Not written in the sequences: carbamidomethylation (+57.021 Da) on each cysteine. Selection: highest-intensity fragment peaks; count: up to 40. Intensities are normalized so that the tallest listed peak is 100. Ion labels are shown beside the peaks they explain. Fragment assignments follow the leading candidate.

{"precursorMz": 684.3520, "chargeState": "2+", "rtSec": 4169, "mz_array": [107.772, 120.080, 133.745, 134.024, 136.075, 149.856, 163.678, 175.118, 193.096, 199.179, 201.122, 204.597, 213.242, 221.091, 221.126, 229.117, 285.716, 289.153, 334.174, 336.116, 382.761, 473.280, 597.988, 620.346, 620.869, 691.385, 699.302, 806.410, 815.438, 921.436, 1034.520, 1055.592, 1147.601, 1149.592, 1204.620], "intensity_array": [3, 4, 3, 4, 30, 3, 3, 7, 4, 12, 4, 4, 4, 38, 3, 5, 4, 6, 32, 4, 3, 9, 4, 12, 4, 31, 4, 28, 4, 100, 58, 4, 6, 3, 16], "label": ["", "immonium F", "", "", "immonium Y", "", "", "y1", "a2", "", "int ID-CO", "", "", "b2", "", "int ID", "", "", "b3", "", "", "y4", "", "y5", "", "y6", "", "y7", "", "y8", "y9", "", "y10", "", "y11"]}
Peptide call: YGLIDDAFNLAR [secure]
Mods: none; Calculated mass: 1366.6881 Da; Explained intensity: 83%; Measured neutral mass: 1366.689 Da; Stretches of unproven order: N9-A11

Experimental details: Sample origin: Actinia fragacea. Experimental condition: extract: SDT buffer protein extract, trypsin digest. Protein cleavage by trypsin. Mass spectrometer used: Q Exactive HF.